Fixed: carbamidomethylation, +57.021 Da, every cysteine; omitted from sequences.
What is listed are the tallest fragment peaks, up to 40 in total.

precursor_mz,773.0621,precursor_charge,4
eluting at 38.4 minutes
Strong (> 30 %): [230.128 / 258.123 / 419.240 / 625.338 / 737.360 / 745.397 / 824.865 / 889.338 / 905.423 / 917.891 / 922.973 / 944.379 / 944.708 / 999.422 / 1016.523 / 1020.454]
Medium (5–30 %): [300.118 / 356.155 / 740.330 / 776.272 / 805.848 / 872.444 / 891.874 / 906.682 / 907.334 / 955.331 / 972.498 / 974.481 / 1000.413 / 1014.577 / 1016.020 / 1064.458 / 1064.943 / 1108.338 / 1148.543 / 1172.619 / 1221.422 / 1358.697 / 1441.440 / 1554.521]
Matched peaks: 419.240 y3, 745.397 y6, 905.423 y7, 1020.454 y8, 1148.543 y9, 740.330 y12(2+), 805.848 y13(2+), 891.874 y15(2+), 906.682 y22(3+), 944.379 y23(3+), 258.123 b2, 230.128 a2, 944.708 y23(3+) isotope
Sequences that fit:
  AWLCDRDNDCGDMSDEKDCPTQPFR picked at isotope +1, high, 85%
  AWLCDRDN(deam)DCGDMSDEKDCPTQPFR, very low, 5%
Deamidation and a 13C precursor both add about 1 Da.
PTMs: only the fixed ones
Chemical formula: C124H186N38O47S4
Explained intensity: 46%
Bond coverage: 10 of 24
Species: Homo sapiens
Precursor neutral mass: 3088.219 Da (M+1 peak)
Residues whose order the peaks leave open: A1-W2, C4-C10, G11-D12, S14-E16, P20-Q22, P23-R25

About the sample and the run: The specimen is from Homo sapiens. Urine samples processed on a 96-well MStern blot plate were analysed by proteomics to discover urinary biomarkers of ovarian cyst. Experimental condition: material: urine; method: MStern blot, Q Exactive, 75 min gradient, DDA. Proteins were proteolysed with trypsin. The method of fragmentation was HCD.